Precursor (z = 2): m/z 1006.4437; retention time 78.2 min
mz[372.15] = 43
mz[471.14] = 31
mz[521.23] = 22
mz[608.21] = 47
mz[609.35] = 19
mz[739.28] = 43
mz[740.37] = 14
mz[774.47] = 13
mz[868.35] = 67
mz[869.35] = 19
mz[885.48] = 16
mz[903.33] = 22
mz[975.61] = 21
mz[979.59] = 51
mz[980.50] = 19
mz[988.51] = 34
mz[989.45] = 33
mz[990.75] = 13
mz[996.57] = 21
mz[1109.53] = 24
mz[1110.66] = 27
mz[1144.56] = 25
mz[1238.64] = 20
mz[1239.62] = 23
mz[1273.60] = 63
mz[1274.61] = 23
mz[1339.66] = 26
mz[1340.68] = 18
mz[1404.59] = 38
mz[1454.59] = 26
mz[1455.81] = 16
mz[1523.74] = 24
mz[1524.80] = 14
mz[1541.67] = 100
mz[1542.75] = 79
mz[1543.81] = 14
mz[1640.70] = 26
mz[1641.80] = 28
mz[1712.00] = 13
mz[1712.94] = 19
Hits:
- GDQAVSDTELQEMSTEGSK - secure
PTMs: none
Elemental formula: C79H130N22O37S
Monoisotopic mass: 2010.8688 Da
Mass error: +2.0 ppm
Matched intensity: 73%
Bonds covered: 11 of 18
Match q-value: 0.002
From protein: Clusterin (CLU, P25473)
Organism: Canis lupus
Order taken from the database: G1-A4, T15-K19
Assigned peaks: 1541.67 y14, 1542.75 y14+i, 868.35 y8, 1273.60 b12, 608.21 y6, 372.15 b4, 739.28 y7, 1404.59 b13, 471.14 b5, 1641.80 y15+i, 1339.66 y12, 1454.59 y13, 1640.70 y15, 1144.56 b11, 1109.53 y10, 1274.61 b12+i, 521.23 y5, 903.33 b9, 996.57 y9, 1238.64 y11, 609.35 y6+i, 869.35 y8+i, 1340.68 y12+i, 885.48 b9-H2O, 740.37 y7+i, 774.47 b8

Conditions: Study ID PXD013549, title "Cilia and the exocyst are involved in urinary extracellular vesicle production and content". Source organism: Canis lupus familiaris. Recorded for this sample: strain: MDCK; material: extracellular vesicles from conditioned medium; medium: MEM with 5% exosome-depleted FBS; extract: ultracentrifugation pellet, tryptic digest. Proteolysis was carried out with trypsin. Measured on LTQ Orbitrap Elite. Low-resolution MS/MS; allow 0.5 m/z on fragment masses.